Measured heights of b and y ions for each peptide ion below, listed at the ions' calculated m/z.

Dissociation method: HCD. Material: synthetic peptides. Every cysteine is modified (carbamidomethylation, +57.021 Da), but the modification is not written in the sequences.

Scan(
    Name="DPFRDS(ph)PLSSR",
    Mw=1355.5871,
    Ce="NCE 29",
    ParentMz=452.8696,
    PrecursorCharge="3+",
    peaks=[(175.119,17.00,"y1"),(213.087,15.00,"b2"),(258.632,6.00,"b4^2"),(262.151,9.00,"y2"),(280.164,13.00,"y5^2"),(349.183,100.00,"y3"),(462.267,34.01,"y4"),(499.227,12.00,"y8^2"),(559.320,29.00,"y5"),(572.761,37.99,"y9^2")]
)

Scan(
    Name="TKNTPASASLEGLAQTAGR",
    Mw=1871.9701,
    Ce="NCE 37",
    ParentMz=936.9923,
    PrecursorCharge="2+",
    peaks=[(175.119,5.00,"y1"),(230.150,15.00,"b2"),(232.140,2.00,"y2"),(303.178,6.00,"y3"),(344.193,14.00,"b3"),(404.225,6.00,"y4"),(445.241,10.00,"b4"),(532.284,6.00,"y5"),(603.321,10.00,"y6"),(714.876,8.00,"y15^2"),(716.405,3.00,"y7"),(773.426,27.00,"y8"),(886.469,2.00,"y18^2"),(902.469,18.99,"y9"),(1015.553,11.00,"y10"),(1102.585,28.00,"y11"),(1173.622,17.00,"y12"),(1260.654,22.00,"y13"),(1331.691,13.00,"y14"),(1428.744,100.00,"y15"),(1529.792,11.00,"y16"),(1643.835,10.00,"y17")]
)

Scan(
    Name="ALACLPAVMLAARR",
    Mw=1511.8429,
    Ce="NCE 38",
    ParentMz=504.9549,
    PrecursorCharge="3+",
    peaks=[(175.119,29.00,"y1"),(185.128,39.99,"b2"),(256.166,4.00,"b3"),(331.220,1.00,"y2"),(359.213,1.00,"y6^2"),(402.257,2.00,"y3"),(408.747,4.00,"y7^2"),(416.196,2.00,"b4"),(444.266,5.00,"y8^2"),(473.294,5.00,"y4"),(492.792,100.00,"y9^2"),(549.334,30.00,"y10^2"),(586.378,6.00,"y5"),(629.350,34.01,"y11^2"),(664.868,75.00,"y12^2"),(669.873,1.00,"b13^2"),(717.419,9.00,"y6"),(721.410,3.00,"y13^2"),(816.487,4.00,"y7"),(887.524,4.00,"y8"),(984.577,22.00,"y9")]
)

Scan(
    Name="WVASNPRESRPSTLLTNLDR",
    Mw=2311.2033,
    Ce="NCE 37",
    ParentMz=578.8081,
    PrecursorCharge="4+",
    peaks=[(175.119,49.44,"y1"),(286.155,3.37,"b2"),(290.146,2.25,"y2"),(403.230,5.62,"y3"),(517.273,5.62,"y4"),(585.655,6.74,"y15^3"),(618.321,17.98,"y5"),(623.669,3.37,"y16^3"),(652.680,17.98,"y17^3"),(655.320,5.62,"b6"),(676.359,88.77,"y18^3"),(686.881,21.35,"y12^2"),(709.382,100.00,"y19^3"),(713.371,5.62,"b19^3"),(731.405,11.24,"y6"),(751.402,6.74,"y13^2"),(844.489,6.74,"y7"),(847.952,2.25,"b15^2"),(945.536,3.37,"y8"),(955.498,2.25,"b17^2"),(1129.621,11.24,"y10")]
)

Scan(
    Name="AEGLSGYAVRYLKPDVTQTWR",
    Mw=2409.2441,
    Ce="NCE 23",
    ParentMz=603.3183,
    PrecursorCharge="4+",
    peaks=[(201.087,18.82,"b2"),(258.108,5.88,"b3"),(371.193,2.35,"b4"),(501.754,3.53,"y8^2"),(651.683,8.23,"y16^3"),(680.694,35.30,"y17^3"),(718.388,5.88,"y18^3"),(737.395,100.00,"y19^3"),(780.410,4.71,"y20^3"),(1002.500,2.35,"y8")]
)

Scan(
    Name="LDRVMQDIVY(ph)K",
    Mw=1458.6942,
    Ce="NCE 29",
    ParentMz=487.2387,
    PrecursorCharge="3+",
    peaks=[(147.113,10.00,"y1"),(229.118,6.00,"b2"),(242.648,3.00,"b4^2"),(301.651,4.00,"y4^2"),(308.168,3.00,"b5^2"),(372.197,6.00,"b6^2"),(385.219,12.00,"b3"),(390.142,72.02,"y2"),(429.711,9.00,"b7^2"),(484.288,18.01,"b4"),(489.211,100.00,"y3"),(602.295,29.00,"y4"),(615.328,37.01,"b5"),(673.812,24.00,"y10^2"),(717.322,37.01,"y5"),(743.387,11.00,"b6"),(858.414,58.98,"b7")]
)

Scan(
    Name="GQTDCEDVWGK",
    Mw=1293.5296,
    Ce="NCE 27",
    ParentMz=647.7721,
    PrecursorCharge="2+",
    peaks=[(147.113,8.00,"y1"),(186.087,77.98,"b2"),(204.134,56.98,"y2"),(287.135,16.00,"b3"),(390.214,66.99,"y3"),(402.162,4.00,"b4"),(447.195,6.00,"y7^2"),(489.282,16.00,"y4"),(504.708,3.00,"y8^2"),(555.232,17.00,"y9^2"),(562.193,2.00,"b5"),(604.309,18.01,"y5"),(691.235,2.00,"b6"),(733.352,18.99,"y6"),(806.262,2.00,"b7"),(893.382,37.99,"y7"),(905.331,5.00,"b8"),(1008.409,50.00,"y8"),(1109.457,100.00,"y9")]
)

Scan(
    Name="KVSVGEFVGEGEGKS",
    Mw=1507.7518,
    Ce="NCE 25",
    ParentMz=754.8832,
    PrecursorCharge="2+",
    peaks=[(228.171,33.34,"b2"),(234.145,11.11,"y2"),(291.166,44.44,"y3"),(315.203,22.22,"b3"),(414.271,33.34,"b4"),(477.230,44.44,"y5"),(600.335,22.22,"b6"),(663.294,66.68,"y7"),(702.362,44.44,"b14^2"),(747.404,22.22,"b7"),(762.363,33.34,"y8"),(846.472,55.56,"b8"),(909.431,33.34,"y9"),(1032.536,33.34,"b10"),(1038.474,11.11,"y10"),(1089.557,22.22,"b11"),(1095.495,77.81,"y11"),(1194.564,22.22,"y12"),(1218.600,44.44,"b12"),(1275.622,33.34,"b13"),(1281.596,100.00,"y13"),(1380.664,33.34,"y14")]
)

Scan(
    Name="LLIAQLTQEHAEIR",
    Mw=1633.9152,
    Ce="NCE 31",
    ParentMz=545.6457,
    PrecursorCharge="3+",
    peaks=[(175.119,14.28,"y1"),(227.175,88.09,"b2"),(288.203,30.96,"y2"),(340.259,7.14,"b3"),(411.297,2.38,"b4"),(417.246,9.52,"y3"),(441.725,4.76,"y7^2"),(488.283,19.04,"y4"),(492.249,33.33,"y8^2"),(548.791,38.09,"y9^2"),(612.820,28.56,"y10^2"),(625.342,30.96,"y5"),(648.339,100.00,"y11^2"),(704.881,73.83,"y12^2"),(754.384,28.56,"y6"),(761.423,4.76,"y13^2"),(882.443,35.72,"y7"),(983.490,64.31,"y8"),(1096.575,35.72,"y9"),(1224.633,4.76,"y10")]
)

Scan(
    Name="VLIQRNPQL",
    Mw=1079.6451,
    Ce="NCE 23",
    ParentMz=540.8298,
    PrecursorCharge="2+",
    peaks=[(132.102,3.00,"y1"),(213.160,100.00,"b2"),(260.160,2.00,"y2"),(326.244,20.00,"b3"),(357.213,42.99,"y3"),(362.727,6.00,"b6^2"),(378.212,3.00,"y6^2"),(411.253,11.00,"b7^2"),(434.754,91.99,"y7^2"),(454.302,7.00,"b4"),(471.256,8.00,"y4"),(475.283,74.02,"b8^2"),(491.296,17.00,"y8^2"),(610.404,10.00,"b5"),(627.357,26.00,"y5"),(724.446,47.00,"b6"),(755.416,60.99,"y6"),(868.500,68.99,"y7"),(949.558,4.00,"b8"),(981.584,5.00,"y8")]
)

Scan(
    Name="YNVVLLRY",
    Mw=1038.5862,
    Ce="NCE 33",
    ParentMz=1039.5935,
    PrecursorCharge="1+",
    peaks=[(278.114,29.00,"b2"),(338.182,5.00,"y2"),(377.182,47.00,"b3"),(451.266,3.00,"y3"),(476.250,21.00,"b4"),(564.350,3.00,"y4"),(589.334,14.00,"b5"),(663.419,3.00,"y5"),(702.419,5.00,"b6"),(762.487,3.00,"y6"),(858.520,21.00,"b7"),(876.530,100.00,"y7")]
)

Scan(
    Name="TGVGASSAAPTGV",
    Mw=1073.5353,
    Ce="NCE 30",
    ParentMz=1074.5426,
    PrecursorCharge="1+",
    peaks=[(159.076,3.00,"b2"),(258.145,5.00,"b3"),(276.155,11.00,"y3"),(315.166,5.00,"b4"),(373.208,100.00,"y4"),(386.203,14.00,"b5"),(444.245,41.99,"y5"),(473.235,7.00,"b6"),(602.314,6.00,"y7"),(631.305,23.00,"b8"),(702.342,36.01,"b9"),(799.394,4.00,"b10"),(817.405,8.00,"y10"),(900.442,4.00,"b11")]
)

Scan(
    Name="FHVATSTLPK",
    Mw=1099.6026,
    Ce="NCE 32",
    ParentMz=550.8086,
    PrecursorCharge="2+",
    peaks=[(147.113,9.00,"y1"),(244.166,66.99,"y2"),(273.168,1.00,"y5^2"),(285.135,100.00,"b2"),(357.250,6.00,"y3"),(384.203,31.01,"b3"),(455.240,5.00,"b4"),(458.297,1.00,"y4"),(477.274,38.99,"y9^2"),(545.329,4.00,"y5"),(556.288,4.00,"b5"),(646.377,8.00,"y6"),(717.414,37.01,"y7"),(744.367,6.00,"b7"),(816.483,56.98,"y8"),(857.452,5.00,"b8")]
)

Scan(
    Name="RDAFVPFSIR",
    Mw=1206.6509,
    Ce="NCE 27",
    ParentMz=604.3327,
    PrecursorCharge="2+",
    peaks=[(175.119,100.00,"y1"),(272.135,41.99,"b2"),(288.203,5.00,"y2"),(343.172,7.00,"b3"),(343.685,8.00,"b6^2"),(375.235,4.00,"y3"),(460.735,5.00,"b8^2"),(490.241,6.00,"b4"),(589.309,91.02,"b5"),(619.356,34.01,"y5"),(718.425,11.00,"y6"),(833.430,20.00,"b7"),(865.493,12.00,"y7"),(920.462,25.00,"b8"),(936.530,38.99,"y8"),(1033.547,39.99,"b9"),(1051.557,30.00,"y9")]
)